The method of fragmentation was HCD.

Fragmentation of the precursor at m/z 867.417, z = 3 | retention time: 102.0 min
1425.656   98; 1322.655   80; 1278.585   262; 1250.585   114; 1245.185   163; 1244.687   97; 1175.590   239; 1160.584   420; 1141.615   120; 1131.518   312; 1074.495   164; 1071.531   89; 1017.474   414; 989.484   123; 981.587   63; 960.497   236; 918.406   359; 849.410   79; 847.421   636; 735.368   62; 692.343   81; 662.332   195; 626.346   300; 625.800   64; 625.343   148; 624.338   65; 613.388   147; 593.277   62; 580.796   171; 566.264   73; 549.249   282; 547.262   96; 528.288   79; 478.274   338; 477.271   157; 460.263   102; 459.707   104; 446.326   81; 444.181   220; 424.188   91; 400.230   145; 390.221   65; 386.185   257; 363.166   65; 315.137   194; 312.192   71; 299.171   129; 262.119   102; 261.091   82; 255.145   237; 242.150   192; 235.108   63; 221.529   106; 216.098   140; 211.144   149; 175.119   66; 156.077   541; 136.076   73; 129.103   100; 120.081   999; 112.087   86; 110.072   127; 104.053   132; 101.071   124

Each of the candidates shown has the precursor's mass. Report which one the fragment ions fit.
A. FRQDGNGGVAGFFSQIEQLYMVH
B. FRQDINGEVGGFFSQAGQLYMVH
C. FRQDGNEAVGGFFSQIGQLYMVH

Option C.

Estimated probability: 0.99
Fragment assignments:
| m/z | ion |
|---|---|
| 120.081 | immonium F |
| 847.421 | y7 |
| 156.077 | y1 |
| 1017.474 | b9 |
| 918.406 | b8 |
| 1131.518 | b11 |
| 549.249 | y4 |
| 1278.585 | b12 |
| 386.185 | y3 |
| 1175.590 | y10 |
| 255.145 | y2 |
| 960.497 | y8 |
| 662.332 | y5 |
| 242.150 | internal QI |
| 1074.495 | b10 |
| 216.098 | internal SQ |
| 104.053 | immonium M |
| 299.171 | internal QIG |
| 110.072 | immonium H |
| 101.071 | immonium Q |
| 989.484 | a9 |
| 1250.585 | a12 |
| 459.707 | b8(2+) |
| 262.119 | internal GGF |
| 1425.656 | b13 |
| 547.262 | b4 |
| 424.188 | b7(2+) |
| 1071.531 | y9-NH3 |
| 112.087 | immonium R-NH3 |
| 1322.655 | y11 |
| 566.264 | b11(2+) |
| 136.076 | immonium Y |
| 363.166 | internal FSQ |
| 235.108 | internal FS |
| 735.368 | y12(2+) |